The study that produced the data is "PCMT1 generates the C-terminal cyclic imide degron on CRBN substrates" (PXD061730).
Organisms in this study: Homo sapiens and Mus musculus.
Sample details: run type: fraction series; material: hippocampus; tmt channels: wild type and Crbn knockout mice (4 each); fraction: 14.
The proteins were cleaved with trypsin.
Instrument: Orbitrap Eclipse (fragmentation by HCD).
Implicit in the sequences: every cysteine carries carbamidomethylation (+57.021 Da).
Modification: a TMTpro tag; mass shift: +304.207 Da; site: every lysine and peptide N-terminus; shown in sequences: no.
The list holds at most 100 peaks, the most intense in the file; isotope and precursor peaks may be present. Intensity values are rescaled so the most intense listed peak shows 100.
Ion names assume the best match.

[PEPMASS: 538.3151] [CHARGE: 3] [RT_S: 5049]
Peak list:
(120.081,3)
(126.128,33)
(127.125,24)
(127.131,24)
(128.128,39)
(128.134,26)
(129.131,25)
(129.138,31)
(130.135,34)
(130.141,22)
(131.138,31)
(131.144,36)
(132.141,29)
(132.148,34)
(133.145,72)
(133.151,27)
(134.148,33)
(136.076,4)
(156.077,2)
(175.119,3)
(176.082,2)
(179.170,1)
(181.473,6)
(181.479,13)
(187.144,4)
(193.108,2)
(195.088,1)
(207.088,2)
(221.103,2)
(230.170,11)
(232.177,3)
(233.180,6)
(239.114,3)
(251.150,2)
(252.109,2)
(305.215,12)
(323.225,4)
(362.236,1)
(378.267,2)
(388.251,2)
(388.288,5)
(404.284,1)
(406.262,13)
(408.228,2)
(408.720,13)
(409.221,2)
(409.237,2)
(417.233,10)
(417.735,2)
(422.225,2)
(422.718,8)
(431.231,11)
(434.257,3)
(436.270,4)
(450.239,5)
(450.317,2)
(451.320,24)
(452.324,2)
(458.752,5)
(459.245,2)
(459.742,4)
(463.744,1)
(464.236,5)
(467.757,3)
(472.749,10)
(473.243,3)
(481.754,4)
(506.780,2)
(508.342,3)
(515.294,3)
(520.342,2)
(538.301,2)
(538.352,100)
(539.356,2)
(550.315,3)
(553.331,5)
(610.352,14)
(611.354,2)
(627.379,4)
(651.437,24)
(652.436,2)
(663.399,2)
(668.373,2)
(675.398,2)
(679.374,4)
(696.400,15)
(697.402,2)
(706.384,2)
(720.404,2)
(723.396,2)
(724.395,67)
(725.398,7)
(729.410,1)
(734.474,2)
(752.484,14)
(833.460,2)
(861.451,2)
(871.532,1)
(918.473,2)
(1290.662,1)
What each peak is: 451.320 y1 +K, 651.437 y3 +LS, 752.484 y4 +T, 406.262 b1 +T, 553.331 b2 +F, 610.352 b3 +G, 724.395 b4 +N, 861.451 b5 +H, 431.231 b5++, 481.754 b6++ +T, 520.342 y2-H2O, 734.474 y4-H2O, 871.532 y5-H2O, 436.270 y5-H2O++, 706.384 b4-H2O, 422.225 b5-H2O++, 422.718 b5-NH3++, 472.749 b6-H2O++, 473.243 b6-NH3++, 378.267 a1, 696.400 a4, 833.460 a5, 221.103 HT-H2O internal, 239.114 HT internal, 252.109 NH internal, 120.081 immonium F, 305.215 tag ion, 126.128 reporter, 127.125 reporter, 127.131 reporter, 128.128 reporter, 128.134 reporter, 129.131 reporter, 129.138 reporter, 130.135 reporter, 130.141 reporter, 131.138 reporter, 131.144 reporter, 132.141 reporter, 132.148 reporter, 133.145 reporter, 133.151 reporter, 134.148 reporter, 452.324 y1 isotope, 611.354 b3 isotope, 652.436 y3 isotope, 697.402 a4 isotope, 725.398 b4 isotope
Suggested sequence: TFGNHTLSK - high, 99%
Theoretical neutral mass: 1611.9230 Da | Error: +0.3 ppm | Intensity explained: 74% | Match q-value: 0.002 | Organism: Mus musculus